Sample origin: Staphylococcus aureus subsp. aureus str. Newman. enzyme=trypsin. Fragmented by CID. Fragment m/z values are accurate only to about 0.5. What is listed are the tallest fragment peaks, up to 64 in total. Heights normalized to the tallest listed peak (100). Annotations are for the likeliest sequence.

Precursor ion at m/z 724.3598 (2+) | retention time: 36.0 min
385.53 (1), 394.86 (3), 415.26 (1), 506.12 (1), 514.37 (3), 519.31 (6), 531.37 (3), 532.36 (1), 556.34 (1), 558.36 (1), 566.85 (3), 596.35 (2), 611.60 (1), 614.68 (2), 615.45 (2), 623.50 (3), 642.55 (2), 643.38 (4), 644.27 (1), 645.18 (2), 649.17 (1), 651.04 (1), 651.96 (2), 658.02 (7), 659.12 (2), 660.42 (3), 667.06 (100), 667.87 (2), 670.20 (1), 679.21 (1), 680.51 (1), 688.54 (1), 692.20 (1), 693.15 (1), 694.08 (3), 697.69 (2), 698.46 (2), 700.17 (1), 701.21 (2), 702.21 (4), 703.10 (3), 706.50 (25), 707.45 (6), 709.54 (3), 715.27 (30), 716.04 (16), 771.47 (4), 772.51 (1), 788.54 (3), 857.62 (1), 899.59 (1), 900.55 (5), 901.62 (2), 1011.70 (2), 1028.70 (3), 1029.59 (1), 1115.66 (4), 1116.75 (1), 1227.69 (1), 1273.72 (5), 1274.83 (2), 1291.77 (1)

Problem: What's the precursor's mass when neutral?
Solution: Taking the proton mass 1.00728 off the m/z and then multiplying by 2 gives 1446.705 Da.

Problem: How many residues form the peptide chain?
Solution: It has 12 residues.

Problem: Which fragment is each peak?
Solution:
394.86 → y6++
566.85 → y9++
623.50 → y10++
667.06 → y11++
1273.72 → b11+
1028.70 → y8-NH3+
1115.66 → y9-NH3+
658.02 → y11-H2O++
715.27 → p-H2O++
1029.59 → y8-NH3+ iso1
1116.75 → y9-NH3+ iso1
1274.83 → b11+ iso1

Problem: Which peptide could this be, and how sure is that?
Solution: DSLSQEQEVTRR (prob. 99%)

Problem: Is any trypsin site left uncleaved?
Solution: 1 missed: after R11.

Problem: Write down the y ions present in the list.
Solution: y6, y9, y10 and y11.

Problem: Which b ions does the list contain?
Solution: b11.